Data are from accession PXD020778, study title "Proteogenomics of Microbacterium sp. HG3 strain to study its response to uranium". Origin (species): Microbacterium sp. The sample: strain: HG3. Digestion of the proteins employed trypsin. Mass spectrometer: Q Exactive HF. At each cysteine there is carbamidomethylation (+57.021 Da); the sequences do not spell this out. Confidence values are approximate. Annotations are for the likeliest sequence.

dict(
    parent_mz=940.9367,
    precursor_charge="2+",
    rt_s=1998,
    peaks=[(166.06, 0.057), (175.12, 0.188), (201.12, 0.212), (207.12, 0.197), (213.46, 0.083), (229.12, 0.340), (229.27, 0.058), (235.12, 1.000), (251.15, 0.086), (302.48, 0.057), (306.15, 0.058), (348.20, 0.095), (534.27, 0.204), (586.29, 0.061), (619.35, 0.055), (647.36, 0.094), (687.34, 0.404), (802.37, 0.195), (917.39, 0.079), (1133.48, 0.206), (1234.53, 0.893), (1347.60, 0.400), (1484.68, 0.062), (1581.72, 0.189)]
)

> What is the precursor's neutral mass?
Taking the proton mass 1.00728 off the m/z and then multiplying by 2 gives 1879.859 Da.

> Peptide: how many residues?
It has 17 residues.

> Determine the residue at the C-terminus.
The residue is arginine (R).

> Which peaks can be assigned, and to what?
175.12 [y1 +R], 586.29 [y5], 687.34 [y6 +T], 802.37 [y7 +D], 917.39 [y8 +D], 1133.48 [y10 +TD], 1234.53 [y11 +T], 1347.60 [y12 +L], 1484.68 [y13 +H], 1581.72 [y14 +P], 229.12 [b2 +DI], 534.27 [b5 +APH], 647.36 [b6 +L], 201.12 [a2], 207.12 [internal-PH-CO], 235.12 [internal-PH], 251.15 [internal-HL], 348.20 [internal-PHL]

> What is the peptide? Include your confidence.
DIAPHLTTDDDTPQGER (99%)

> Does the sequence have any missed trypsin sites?
It has none.

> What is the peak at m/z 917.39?
The identity of the m/z 917.39 peak is y8: the last 8 residues (DDTPQGER), charge 1+.